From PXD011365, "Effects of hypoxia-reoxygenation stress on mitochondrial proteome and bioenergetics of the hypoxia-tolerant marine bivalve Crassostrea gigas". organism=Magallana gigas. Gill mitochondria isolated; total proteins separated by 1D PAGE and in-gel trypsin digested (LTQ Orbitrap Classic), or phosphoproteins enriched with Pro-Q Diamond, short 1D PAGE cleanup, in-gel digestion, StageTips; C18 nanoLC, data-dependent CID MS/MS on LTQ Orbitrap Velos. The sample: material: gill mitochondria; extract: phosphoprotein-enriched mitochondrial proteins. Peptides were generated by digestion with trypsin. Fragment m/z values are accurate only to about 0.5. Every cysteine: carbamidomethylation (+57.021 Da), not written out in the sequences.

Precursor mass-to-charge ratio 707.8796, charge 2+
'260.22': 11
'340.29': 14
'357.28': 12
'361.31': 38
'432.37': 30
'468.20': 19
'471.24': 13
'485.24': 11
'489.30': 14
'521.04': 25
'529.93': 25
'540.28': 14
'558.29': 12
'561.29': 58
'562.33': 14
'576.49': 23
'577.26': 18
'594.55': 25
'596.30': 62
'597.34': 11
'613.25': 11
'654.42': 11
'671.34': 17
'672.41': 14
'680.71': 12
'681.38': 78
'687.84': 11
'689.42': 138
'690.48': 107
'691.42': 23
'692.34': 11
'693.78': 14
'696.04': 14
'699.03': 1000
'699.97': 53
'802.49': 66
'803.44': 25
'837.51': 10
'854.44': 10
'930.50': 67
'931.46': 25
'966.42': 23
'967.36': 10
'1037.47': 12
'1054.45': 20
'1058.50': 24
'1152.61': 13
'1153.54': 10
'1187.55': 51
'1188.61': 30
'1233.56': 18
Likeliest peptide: QVEQQLQEATIK
Confidence: secure, 99%
Lower-ranked matches: none in contention
Molecular formula: C60H103N17O22
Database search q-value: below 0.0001
Protein match: Myosin heavy chain, non-muscle (CGI_10008717, K1QXX7)
Species: Magallana gigas
Measured neutral mass: 1413.745 Da
Annotated peaks: 699.03 is p-H2O++ | 689.42 is y6 | 930.50 is y8 | 802.49 is y7 | 596.30 is b5-NH3 | 561.29 is y5 | 1187.55 is y10 | 361.31 is y3 | 1188.61 is y10 iso1 | 432.37 is y4 | 594.55 is y10++ | 529.93 is y9++ | 803.44 is y7 iso1 | 931.46 is y8 iso1 | 1058.50 is y9 | 966.42 is b8-NH3 | 1054.45 is b9 | 562.33 is y5 iso1 | 597.34 is b5-NH3 iso1 | 967.36 is b8-NH3 iso1